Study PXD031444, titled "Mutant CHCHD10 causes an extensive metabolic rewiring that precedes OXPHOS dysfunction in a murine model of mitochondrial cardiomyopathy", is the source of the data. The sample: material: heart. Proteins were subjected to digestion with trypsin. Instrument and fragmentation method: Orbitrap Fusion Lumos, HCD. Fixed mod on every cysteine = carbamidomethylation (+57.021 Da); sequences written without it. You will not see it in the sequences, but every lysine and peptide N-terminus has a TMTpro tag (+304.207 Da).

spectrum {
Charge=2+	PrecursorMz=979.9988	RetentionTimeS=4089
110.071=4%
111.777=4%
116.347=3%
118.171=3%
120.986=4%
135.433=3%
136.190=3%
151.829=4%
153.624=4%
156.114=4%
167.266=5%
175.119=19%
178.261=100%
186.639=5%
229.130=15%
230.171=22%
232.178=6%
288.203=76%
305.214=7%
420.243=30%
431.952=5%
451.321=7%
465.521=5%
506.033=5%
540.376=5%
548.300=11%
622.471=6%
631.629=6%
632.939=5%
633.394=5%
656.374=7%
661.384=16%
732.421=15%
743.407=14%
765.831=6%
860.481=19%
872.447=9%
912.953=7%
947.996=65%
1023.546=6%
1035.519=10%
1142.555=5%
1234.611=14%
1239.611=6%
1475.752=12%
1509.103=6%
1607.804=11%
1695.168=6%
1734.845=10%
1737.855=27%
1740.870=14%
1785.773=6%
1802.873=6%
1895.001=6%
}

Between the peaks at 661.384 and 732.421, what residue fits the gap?
The spacing of 71.037 matches alanine (A), whose residue mass is 71.037.

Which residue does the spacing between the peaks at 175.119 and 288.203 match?
For a gap of 113.084, the match is leucine or isoleucine (L/I), with residue mass 113.084.

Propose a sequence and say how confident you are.
1. DQLAQYESGLM[+15.9949]DLR [0.99]

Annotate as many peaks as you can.
175.119: y1, 288.203: y2, 420.243: b1, 548.300: b2, 661.384: b3, 732.421: b4, 860.481: b5, 1023.546: b6, 1239.611: b8, 656.374: y6-CH4SO, 743.407: y7-CH4SO, 872.447: y8-CH4SO, 1234.611: y11-CH4SO, 1475.752: y13-CH4SO, 633.394: a3, 947.996: prec-CH4SO²⁺, 305.214: intact tag

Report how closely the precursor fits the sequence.
Calc. m/z 979.9943, error +4.6 ppm.